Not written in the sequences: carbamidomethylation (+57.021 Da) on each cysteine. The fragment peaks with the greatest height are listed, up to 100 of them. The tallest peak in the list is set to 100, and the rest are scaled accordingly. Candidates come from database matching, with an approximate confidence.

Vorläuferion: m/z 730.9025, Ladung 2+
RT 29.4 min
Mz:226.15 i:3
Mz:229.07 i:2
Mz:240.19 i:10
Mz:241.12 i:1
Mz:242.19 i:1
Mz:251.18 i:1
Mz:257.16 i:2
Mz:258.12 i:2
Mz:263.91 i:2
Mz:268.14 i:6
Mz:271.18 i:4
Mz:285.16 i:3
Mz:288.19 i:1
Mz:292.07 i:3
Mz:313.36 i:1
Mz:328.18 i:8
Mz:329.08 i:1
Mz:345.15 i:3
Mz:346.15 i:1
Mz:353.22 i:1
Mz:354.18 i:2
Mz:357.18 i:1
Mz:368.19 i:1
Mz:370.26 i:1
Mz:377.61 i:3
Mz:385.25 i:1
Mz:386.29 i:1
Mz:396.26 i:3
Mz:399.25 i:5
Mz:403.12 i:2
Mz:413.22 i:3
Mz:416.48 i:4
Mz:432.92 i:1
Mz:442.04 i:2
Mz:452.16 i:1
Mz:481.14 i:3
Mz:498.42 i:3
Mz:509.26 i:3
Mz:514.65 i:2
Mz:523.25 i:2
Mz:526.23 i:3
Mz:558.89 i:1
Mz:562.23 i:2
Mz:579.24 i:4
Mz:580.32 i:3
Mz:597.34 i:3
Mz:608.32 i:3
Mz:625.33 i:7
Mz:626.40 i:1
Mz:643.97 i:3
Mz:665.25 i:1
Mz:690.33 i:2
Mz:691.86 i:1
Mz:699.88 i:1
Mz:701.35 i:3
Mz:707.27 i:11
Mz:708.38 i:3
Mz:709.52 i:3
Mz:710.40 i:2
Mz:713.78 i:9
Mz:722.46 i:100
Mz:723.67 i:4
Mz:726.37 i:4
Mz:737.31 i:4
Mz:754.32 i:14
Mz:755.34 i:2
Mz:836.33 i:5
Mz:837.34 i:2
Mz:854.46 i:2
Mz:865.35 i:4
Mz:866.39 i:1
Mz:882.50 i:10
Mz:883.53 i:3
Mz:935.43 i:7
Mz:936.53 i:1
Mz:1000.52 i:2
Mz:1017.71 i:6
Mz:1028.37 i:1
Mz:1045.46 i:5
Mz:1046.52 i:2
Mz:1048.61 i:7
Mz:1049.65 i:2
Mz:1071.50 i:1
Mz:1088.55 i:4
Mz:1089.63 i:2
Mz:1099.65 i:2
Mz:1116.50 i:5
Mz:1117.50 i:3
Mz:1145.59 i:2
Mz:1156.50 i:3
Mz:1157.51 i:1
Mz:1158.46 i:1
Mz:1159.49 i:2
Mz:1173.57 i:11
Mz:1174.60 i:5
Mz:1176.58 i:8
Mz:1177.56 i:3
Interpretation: RQQLVEQYAGIR
Probability: 99%
Other candidates: none
Modifications: none
Elemental formula: C63H105N21O19
Mass error: +0.6 ppm
Explained intensity: 48%
Bond coverage: 9 of 11
Protein match: Small ribosomal subunit protein uS14A (rpsN2, O31587)
Position in protein: 13-24
Fragment annotation: {"268.14": "b2-NH3", "271.18": "y2-NH3", "285.16": "b2", "328.18": "y3-NH3", "345.15": "y3", "354.18": "y6++", "396.26": "b3-NH3", "399.25": "y4-NH3", "413.22": "b3", "509.26": "b4-NH3", "526.23": "b4", "579.24": "y5", "597.34": "a5", "608.32": "b5-NH3", "625.33": "b5", "626.40": "b5 M+1", "707.27": "y6", "708.38": "y6 M+1", "726.37": "a6", "737.31": "b6-NH3", "754.32": "b6", "755.34": "b6 M+1", "836.33": "y7", "837.34": "y7 M+1", "854.46": "a7", "865.35": "b7-NH3", "866.39": "b7-NH3 M+1", "882.50": "b7", "883.53": "b7 M+1", "935.43": "y8", "936.53": "y8 M+1", "1045.46": "b8", "1046.52": "b8 M+1", "1048.61": "y9", "1049.65": "y9 M+1", "1088.55": "a9", "1116.50": "b9", "1117.50": "b9 M+1", "1145.59": "a10", "1156.50": "b10-NH3", "1157.51": "b10-NH3 M+1", "1159.49": "y10-NH3", "1173.57": "b10", "1174.60": "b10 M+1", "1176.58": "y10", "1177.56": "y10 M+1"}

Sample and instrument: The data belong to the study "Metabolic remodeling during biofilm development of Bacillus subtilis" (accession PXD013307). The sample was obtained from Bacillus subtilis subsp. subtilis NCIB 3610 = ATCC 6051 = DSM 10. Recorded for this sample: strain: NCIB 3610; material: pellicle biofilm cells; time: 32 h. Protein cleavage by trypsin. Fragmentation was done with HCD. Expect fragment mass errors of up to 0.5 m/z.